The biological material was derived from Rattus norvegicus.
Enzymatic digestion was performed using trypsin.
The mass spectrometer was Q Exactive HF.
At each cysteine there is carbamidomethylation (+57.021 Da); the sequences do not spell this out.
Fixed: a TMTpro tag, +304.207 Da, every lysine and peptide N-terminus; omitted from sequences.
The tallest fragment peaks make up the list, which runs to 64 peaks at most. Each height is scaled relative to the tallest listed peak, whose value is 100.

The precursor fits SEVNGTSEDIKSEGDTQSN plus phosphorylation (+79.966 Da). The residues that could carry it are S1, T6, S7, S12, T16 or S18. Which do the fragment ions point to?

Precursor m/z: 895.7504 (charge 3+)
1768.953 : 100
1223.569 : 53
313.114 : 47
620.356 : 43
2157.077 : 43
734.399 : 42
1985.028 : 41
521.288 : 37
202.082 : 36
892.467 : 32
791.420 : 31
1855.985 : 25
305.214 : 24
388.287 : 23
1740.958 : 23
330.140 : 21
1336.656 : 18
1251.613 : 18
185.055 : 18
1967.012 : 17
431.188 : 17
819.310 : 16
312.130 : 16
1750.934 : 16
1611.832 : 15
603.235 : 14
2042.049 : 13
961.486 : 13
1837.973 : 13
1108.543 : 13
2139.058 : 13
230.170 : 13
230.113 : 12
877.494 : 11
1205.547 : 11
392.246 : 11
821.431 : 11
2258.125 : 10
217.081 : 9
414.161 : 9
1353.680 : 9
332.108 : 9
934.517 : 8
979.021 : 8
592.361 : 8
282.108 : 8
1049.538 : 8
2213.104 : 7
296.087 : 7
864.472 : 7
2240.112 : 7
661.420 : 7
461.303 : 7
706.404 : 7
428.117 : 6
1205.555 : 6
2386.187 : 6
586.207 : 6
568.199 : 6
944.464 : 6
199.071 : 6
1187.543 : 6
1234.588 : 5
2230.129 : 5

SEVNGTSEDIKSEGDTQS[Phospho]N, with S18 as the site. Take y3 at 428.117, b16 at 2258.125 and b17 at 2386.187: this evidence fits S18 and not T16. b12 at 1855.985, b13 at 1985.028 and b15 at 2157.077 can be matched with the modification on S18, but not with it on S12. With the modification on S18 there is a fit to b9 at 1223.569, b11 at 1768.953 and b15 at 2157.077; with it on S7 there is not.

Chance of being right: 0.99
Assignments:
199.071  internal-SE-H2O
202.082  y2-H3PO4
217.081  internal-SE
230.113  internal-TQ
305.214  tag ion
330.140  y3-H3PO4
332.108  internal-SED
392.246  b1
428.117  y3
431.188  y4-H3PO4
521.288  b2
592.361  a3
603.235  y6-H3PO4
620.356  b3
661.420  internal-DIK
706.404  a4
734.399  b4
791.420  b5
819.310  y8-H3PO4
864.472  a6
892.467  b6
961.486  b7-H2O
1108.543  b8
1205.555  b9-H2O
1223.569  b9
1251.613  y9-H3PO4
1336.656  b10
1740.958  a11
1750.934  b11-H2O
1768.953  b11
1837.973  b12-H2O
1855.985  b12
1967.012  b13-H2O
1985.028  b13
2042.049  b14
2139.058  b15-H2O
2157.077  b15
2230.129  a16
2240.112  b16-H2O
2258.125  b16
2386.187  b17